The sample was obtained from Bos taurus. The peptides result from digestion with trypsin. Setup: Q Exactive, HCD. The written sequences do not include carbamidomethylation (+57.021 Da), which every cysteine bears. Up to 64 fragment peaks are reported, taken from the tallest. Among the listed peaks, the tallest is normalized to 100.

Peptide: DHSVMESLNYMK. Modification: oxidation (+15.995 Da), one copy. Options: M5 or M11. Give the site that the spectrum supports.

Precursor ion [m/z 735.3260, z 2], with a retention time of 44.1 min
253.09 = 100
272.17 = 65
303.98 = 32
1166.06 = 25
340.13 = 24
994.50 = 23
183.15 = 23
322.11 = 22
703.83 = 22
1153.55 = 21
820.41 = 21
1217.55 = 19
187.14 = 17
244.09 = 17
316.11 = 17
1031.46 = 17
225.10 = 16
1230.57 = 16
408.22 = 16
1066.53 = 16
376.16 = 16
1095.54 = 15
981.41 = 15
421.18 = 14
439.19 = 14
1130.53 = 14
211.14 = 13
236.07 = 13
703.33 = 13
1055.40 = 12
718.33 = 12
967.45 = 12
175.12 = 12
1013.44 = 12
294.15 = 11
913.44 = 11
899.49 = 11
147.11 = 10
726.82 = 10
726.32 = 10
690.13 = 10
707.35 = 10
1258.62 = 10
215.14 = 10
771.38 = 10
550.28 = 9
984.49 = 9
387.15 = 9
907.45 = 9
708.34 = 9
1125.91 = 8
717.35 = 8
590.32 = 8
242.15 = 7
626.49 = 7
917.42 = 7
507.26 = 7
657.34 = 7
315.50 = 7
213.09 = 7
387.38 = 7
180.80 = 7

The assignment to M11 agrees with y2 at 294.15 and y6 at 771.38, while the assignment to M5 does not. The peptide is DHSVMESLNYM[Oxidation]K; the site is M11.

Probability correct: 99%
What each peak is:
y1 147.11
a2 225.10
b2 253.09
y2 294.15
b3-H2O 322.11
b3 340.13
b4-H2O 421.18
b4 439.19
y4-CH4SO 507.26
p-CH4SO++ 703.33
p-CH4SO++ isotope 703.83
p-H2O++ 726.32
p-NH3++ 726.82
y6 771.38
y8-CH4SO 967.45
b9 1013.44
y8 1031.46
y9-CH4SO 1066.53
y9 1130.53
y10-CH4SO 1153.55
y10 1217.55